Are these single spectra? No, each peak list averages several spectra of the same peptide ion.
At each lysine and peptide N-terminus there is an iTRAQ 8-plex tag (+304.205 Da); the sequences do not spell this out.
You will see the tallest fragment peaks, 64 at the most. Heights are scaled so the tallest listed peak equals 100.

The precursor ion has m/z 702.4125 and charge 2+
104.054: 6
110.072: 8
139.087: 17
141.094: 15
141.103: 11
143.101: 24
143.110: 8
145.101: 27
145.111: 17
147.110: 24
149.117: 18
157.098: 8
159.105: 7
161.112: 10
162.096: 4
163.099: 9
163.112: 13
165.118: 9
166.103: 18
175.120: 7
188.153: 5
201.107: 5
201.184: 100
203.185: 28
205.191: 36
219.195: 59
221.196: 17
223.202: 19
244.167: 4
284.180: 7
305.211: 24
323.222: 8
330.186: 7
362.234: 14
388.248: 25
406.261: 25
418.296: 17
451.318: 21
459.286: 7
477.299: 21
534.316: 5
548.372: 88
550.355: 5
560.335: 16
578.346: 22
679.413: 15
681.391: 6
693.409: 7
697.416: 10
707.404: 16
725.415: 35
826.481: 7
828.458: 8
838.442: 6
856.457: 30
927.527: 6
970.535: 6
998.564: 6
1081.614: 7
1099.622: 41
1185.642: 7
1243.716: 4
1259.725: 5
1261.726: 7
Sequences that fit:
1. TATFMPK (0.99)
PTMs: only the fixed ones
Molecular formula: C50[13C]14H106N14[15N]2O16S
Monoisotopic mass: 1402.8104 Da
Bonds covered: 6 of 6
Source protein: Glutamine synthetase (glnA, P0A9C5)
Residues: 253-259
Order taken from the database: none
Peak labels: 104.054 [M immonium], 305.211 [tag ion], 406.261 [b1], 451.318 [y1], 459.286 [b2-18], 477.299 [b2], 548.372 [y2], 550.355 [a3], 560.335 [b3-18], 578.346 [b3], 679.413 [y3], 693.409 [precursor-18(2+)], 697.416 [a4], 707.404 [b4-18], 725.415 [b4], 826.481 [y4], 828.458 [a5], 838.442 [b5-18], 856.457 [b5], 927.527 [y5], 998.564 [y6]

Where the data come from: Sample origin: Escherichia coli. How were the ions fragmented? By HCD.